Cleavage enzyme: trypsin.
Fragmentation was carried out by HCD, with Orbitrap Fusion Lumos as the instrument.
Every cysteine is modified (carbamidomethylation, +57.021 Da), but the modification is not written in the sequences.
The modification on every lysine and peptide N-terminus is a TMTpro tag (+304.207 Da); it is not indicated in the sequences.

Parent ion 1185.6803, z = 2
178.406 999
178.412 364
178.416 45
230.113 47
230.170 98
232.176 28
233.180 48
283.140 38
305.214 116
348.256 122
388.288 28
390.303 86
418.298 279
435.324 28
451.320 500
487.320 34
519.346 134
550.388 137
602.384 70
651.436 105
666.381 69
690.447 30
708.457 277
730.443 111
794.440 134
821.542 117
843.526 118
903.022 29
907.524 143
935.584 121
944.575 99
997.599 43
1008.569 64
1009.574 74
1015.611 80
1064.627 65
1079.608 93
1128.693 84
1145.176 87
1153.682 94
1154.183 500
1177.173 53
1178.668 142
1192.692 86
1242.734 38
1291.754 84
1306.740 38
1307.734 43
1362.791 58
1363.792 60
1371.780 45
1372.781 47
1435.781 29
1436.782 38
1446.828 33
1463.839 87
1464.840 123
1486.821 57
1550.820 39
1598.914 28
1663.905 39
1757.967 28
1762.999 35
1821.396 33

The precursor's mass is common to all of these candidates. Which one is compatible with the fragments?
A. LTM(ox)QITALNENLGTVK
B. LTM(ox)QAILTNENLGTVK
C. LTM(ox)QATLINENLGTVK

LTM(ox)QITALNENLGTVK, listed as A. Ion types: b and y; matched: 21 for A, 15 for B and 17 for C.

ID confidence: almost certain, 99%
Marked peaks: [(305.21, "tag ion"), (390.30, "a1"), (418.30, "b1"), (451.32, "y1"), (519.35, "b2"), (550.39, "y2"), (602.38, "b3-CH4SO"), (651.44, "y3"), (666.38, "b3"), (690.45, "y4-H2O"), (708.46, "y4"), (730.44, "b4-CH4SO"), (794.44, "b4"), (821.54, "y5"), (843.53, "b5-CH4SO"), (907.52, "b5"), (935.58, "y6"), (944.58, "b6-CH4SO"), (1008.57, "b6"), (1009.57, "b6 M+1"), (1015.61, "b7-CH4SO"), (1064.63, "y7"), (1079.61, "b7"), (1128.69, "b8-CH4SO"), (1153.68, "p-CH4SO(2+)"), (1177.17, "p-NH3(2+)"), (1178.67, "y8"), (1192.69, "b8"), (1242.73, "b9-CH4SO"), (1291.75, "y9"), (1306.74, "b9"), (1307.73, "b9 M+1"), (1362.79, "y10"), (1363.79, "y10 M+1"), (1371.78, "b10-CH4SO"), (1372.78, "b10-CH4SO M+1"), (1435.78, "b10"), (1436.78, "b10 M+1"), (1463.84, "y11"), (1464.84, "y11 M+1"), (1598.91, "b12-CH4SO")]